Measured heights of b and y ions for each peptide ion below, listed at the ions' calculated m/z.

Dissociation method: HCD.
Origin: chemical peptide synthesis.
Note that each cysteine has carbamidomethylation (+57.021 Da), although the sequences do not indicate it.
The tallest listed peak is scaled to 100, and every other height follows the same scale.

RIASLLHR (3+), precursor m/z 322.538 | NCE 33
156.593(10%) (y2 2+);
175.119(100%) (y1);
213.135(4%) (y3 2+);
270.192(12%) (b2);
312.178(48%) (y2);
341.230(16%) (b3);
425.262(39%) (y3);
428.262(54%) (b4);
538.346(6%) (y4);
541.346(17%) (b5);
625.378(3%) (y5);
654.430(2%) (b6)

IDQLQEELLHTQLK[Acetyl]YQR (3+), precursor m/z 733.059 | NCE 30
175.119(9%) (y1);
229.118(22%) (b2);
303.178(3%) (y2);
357.177(68%) (b3);
466.241(12%) (y3);
470.261(13%) (b4);
558.301(31%) (y8 2+);
614.844(12%) (y9 2+);
636.346(14%) (y4);
671.385(16%) (y10 2+);
735.907(38%) (y11 2+);
749.430(12%) (y5);
800.428(72%) (y12 2+);
864.457(97%) (y13 2+);
877.489(19%) (y6);
920.999(100%) (y14 2+);
978.537(49%) (y7);
985.029(30%) (y15 2+);
1042.542(80%) (y16 2+);
1115.596(48%) (y8);
1228.680(20%) (y9);
1341.764(7%) (y10);
1599.849(3%) (y12)

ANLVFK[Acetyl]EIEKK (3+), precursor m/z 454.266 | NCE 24
147.113(6%) (y1);
186.087(28%) (b2);
275.208(8%) (y2);
299.171(8%) (b3);
404.250(2%) (y3);
408.745(7%) (y6 2+);
482.279(100%) (y7 2+);
517.334(2%) (y4);
531.813(54%) (y8 2+);
588.355(70%) (y9 2+);
645.377(25%) (y10 2+);
646.377(9%) (y5);
816.483(7%) (y6);
963.551(11%) (y7);
1062.619(3%) (y8)

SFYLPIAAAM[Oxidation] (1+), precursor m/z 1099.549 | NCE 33
166.053(17%) (y1);
235.108(33%) (b2);
237.090(23%) (y2);
308.127(15%) (y3);
379.165(29%) (y4);
398.171(83%) (b3);
511.255(12%) (b4);
589.301(100%) (y6);
608.308(20%) (b5);
702.385(11%) (y7);
792.429(5%) (b7);
863.466(5%) (b8)

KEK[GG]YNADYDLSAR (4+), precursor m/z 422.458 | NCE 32
167.098(4%) (y3 2+);
175.119(29%) (y1);
223.640(4%) (y4 2+);
246.156(32%) (y2);
258.145(5%) (b2);
333.188(100%) (y3);
389.198(3%) (b5 2+);
424.717(5%) (b6 2+);
446.272(28%) (y4);
482.230(10%) (b7 2+);
500.283(8%) (b3);
561.299(11%) (y5);
663.346(6%) (b4);
777.389(7%) (b5);
848.426(7%) (b6);
963.453(21%) (b7)

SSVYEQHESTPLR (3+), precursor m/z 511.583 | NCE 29
175.071(14%) (b2);
175.119(3%) (y1);
274.140(2%) (b3);
385.256(6%) (y3);
420.222(8%) (y7 2+);
484.251(7%) (y8 2+);
486.303(2%) (y4);
548.773(16%) (y9 2+);
573.336(9%) (y5);
630.304(100%) (y10 2+);
679.839(51%) (y11 2+);
702.378(10%) (y6);
723.355(10%) (y12 2+);
839.437(8%) (y7);
967.496(3%) (y8);
1096.538(2%) (y9)

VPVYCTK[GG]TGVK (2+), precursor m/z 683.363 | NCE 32
147.113(11%) (y1);
197.128(58%) (b2);
246.181(2%) (y2);
296.197(8%) (b3);
303.203(4%) (y3);
404.250(12%) (y4);
454.237(3%) (y7 2+);
459.260(4%) (b4);
535.769(8%) (y8 2+);
585.303(3%) (y9 2+);
633.829(78%) (y10 2+);
646.388(8%) (y5);
747.436(20%) (y6);
907.467(45%) (y7);
1070.530(100%) (y8);
1120.546(4%) (b9);
1169.598(41%) (y9);
1219.614(2%) (b10);
1266.651(12%) (y10)

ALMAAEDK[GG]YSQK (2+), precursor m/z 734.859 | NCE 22
147.113(9%) (y1);
185.128(28%) (b2);
275.171(5%) (y2);
316.169(31%) (b3);
362.203(20%) (y3);
387.206(26%) (b4);
458.243(15%) (b5);
525.267(16%) (y4);
541.759(8%) (y8 2+);
577.278(27%) (y9 2+);
587.286(11%) (b6);
642.798(100%) (y10 2+);
699.340(9%) (y11 2+);
702.313(8%) (b7);
767.405(18%) (y5);
882.432(34%) (y6);
944.451(8%) (b8);
1011.474(48%) (y7);
1082.511(71%) (y8);
1107.514(15%) (b9);
1153.548(61%) (y9);
1194.546(8%) (b10);
1284.589(25%) (y10);
1322.604(8%) (b11)

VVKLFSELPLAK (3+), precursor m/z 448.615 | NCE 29
147.113(15%) (y1);
199.144(10%) (b2);
214.647(30%) (y4 2+);
218.150(29%) (y2);
271.189(2%) (y5 2+);
331.234(11%) (y3);
379.226(2%) (y7 2+);
402.237(2%) (b7 2+);
428.287(100%) (y4);
440.323(6%) (b4);
541.371(22%) (y5);
573.350(38%) (y10 2+);
622.884(15%) (y11 2+);
670.413(9%) (y6);
674.424(2%) (b6);
757.445(17%) (y7);
803.466(23%) (b7);
904.514(20%) (y8);
916.550(2%) (b8);
1017.598(22%) (y9)

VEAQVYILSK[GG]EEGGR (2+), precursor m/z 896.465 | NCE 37
175.119(11%) (y1);
229.118(62%) (b2);
232.140(3%) (y2);
289.162(20%) (y3);
300.155(21%) (b3);
418.204(13%) (y4);
428.214(26%) (b4);
527.282(4%) (b5);
547.247(9%) (y5);
789.385(13%) (y6);
876.417(55%) (y7);
989.501(68%) (y8);
1102.585(43%) (y9);
1265.648(100%) (y10);
1364.717(31%) (y11);
1492.775(5%) (y12);
1563.812(6%) (y13)

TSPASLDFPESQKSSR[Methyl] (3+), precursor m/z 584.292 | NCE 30
189.087(17%) (b2);
189.135(3%) (y1);
246.150(1%) (y4 2+);
276.167(1%) (y2);
353.696(12%) (y6 2+);
357.177(1%) (b4);
363.199(12%) (y3);
466.743(54%) (y8 2+);
491.294(10%) (y4);
540.278(56%) (y9 2+);
597.791(35%) (y10 2+);
619.352(6%) (y5);
654.333(24%) (y11 2+);
697.849(100%) (y12 2+);
706.384(14%) (y6);
733.368(58%) (y13 2+);
738.354(1%) (b14 2+);
781.894(45%) (y14 2+);
835.427(8%) (y7);
932.480(58%) (y8);
1079.548(12%) (y9);
1194.575(10%) (y10);
1394.691(1%) (y12)

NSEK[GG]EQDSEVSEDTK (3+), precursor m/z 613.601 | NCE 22
147.113(3%) (y1);
202.082(29%) (b2);
248.160(18%) (y2);
331.125(11%) (b3);
339.669(12%) (y6 2+);
351.656(3%) (b5 2+);
363.187(5%) (y3);
404.190(2%) (y7 2+);
415.686(11%) (b6 2+);
447.706(12%) (y8 2+);
473.199(21%) (b7 2+);
492.230(12%) (y4);
505.220(4%) (y9 2+);
516.715(20%) (b8 2+);
569.249(9%) (y10 2+);
573.263(9%) (b4);
579.262(100%) (y5);
581.236(39%) (b9 2+);
630.771(17%) (b10 2+);
633.770(8%) (y11 2+);
674.287(4%) (b11 2+);
678.330(93%) (y6);
702.305(12%) (b5);
754.839(44%) (y12 2+);
796.321(7%) (b13 2+);
807.373(39%) (y7);
819.360(53%) (y13 2+);
830.364(8%) (b6);
846.845(2%) (b14 2+);
862.876(26%) (y14 2+);
894.405(31%) (y8);
945.391(11%) (b7);
1009.432(25%) (y9);
1032.423(4%) (b8);
1137.491(3%) (y10);
1161.465(14%) (b9);
1260.534(2%) (b10);
1266.533(2%) (y11)

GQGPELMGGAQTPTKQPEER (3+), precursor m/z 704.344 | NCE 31
175.119(13%) (y1);
186.087(28%) (b2);
243.109(9%) (b3);
304.162(19%) (y2);
492.759(12%) (y8 2+);
530.257(30%) (y4);
543.283(9%) (y9 2+);
607.312(4%) (y10 2+);
658.315(18%) (y5);
671.341(11%) (y12 2+);
699.852(100%) (y13 2+);
713.329(3%) (b7);
765.372(97%) (y14 2+);
821.914(46%) (y15 2+);
886.436(20%) (y16 2+);
887.458(7%) (y7);
934.962(21%) (y17 2+);
963.473(58%) (y18 2+);
984.511(57%) (y8);
1085.559(19%) (y9);
1213.617(8%) (y10);
1284.654(4%) (y11);
1398.697(10%) (y13);
1529.738(4%) (y14)

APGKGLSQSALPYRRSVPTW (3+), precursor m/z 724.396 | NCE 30
169.097(22%) (b2);
205.097(5%) (y1);
226.119(8%) (b3);
354.214(14%) (b4);
403.198(11%) (y3);
411.235(5%) (b5);
524.319(5%) (b6);
716.888(5%) (y12 2+);
780.918(5%) (y13 2+);
824.434(27%) (y14 2+);
880.976(16%) (y15 2+);
909.487(100%) (y16 2+);
973.534(14%) (y17 2+);
1002.045(57%) (y18 2+);
1050.571(5%) (y19 2+)